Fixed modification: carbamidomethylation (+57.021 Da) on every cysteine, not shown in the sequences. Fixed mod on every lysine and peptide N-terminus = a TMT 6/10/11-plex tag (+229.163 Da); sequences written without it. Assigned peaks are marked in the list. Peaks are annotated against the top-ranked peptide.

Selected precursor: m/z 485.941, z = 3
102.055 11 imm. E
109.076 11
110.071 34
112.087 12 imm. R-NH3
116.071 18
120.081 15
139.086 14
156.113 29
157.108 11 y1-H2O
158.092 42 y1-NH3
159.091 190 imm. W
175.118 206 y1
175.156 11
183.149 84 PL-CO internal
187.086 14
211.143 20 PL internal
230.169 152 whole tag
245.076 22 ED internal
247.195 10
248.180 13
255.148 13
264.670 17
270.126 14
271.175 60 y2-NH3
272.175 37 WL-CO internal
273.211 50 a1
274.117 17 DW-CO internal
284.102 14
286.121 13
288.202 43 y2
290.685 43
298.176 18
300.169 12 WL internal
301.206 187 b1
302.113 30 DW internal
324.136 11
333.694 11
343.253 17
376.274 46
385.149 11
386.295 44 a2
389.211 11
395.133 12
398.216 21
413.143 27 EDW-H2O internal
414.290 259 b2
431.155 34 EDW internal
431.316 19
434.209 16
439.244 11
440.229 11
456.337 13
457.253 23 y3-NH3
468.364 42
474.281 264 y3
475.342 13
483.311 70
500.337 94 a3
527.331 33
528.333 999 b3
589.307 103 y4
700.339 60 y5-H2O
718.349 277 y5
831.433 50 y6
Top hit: ALNPLEDWLR
How sure: 99%
Mods: only the fixed ones
Elemental formula: C64[13C]4H107N16[15N]O18
Cleavages seen: 9 of 9
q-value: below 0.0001
Source protein: Valine--tRNA ligase (Vars1, Q9Z1Q9)
Protein positions: 138-147
Measured neutral mass: 1454.801 Da

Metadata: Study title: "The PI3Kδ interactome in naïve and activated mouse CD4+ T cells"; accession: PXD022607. The biological material was derived from Mus musculus. Sample conditions: material: CD4+ T cell blasts; extract: streptavidin affinity purification; mixed: p110δ-AviTag vs control pull-down, unstimulated vs TCR-stimulated. Digestion: trypsin. Instrument used: Q Exactive Plus. Fragmentation used: HCD.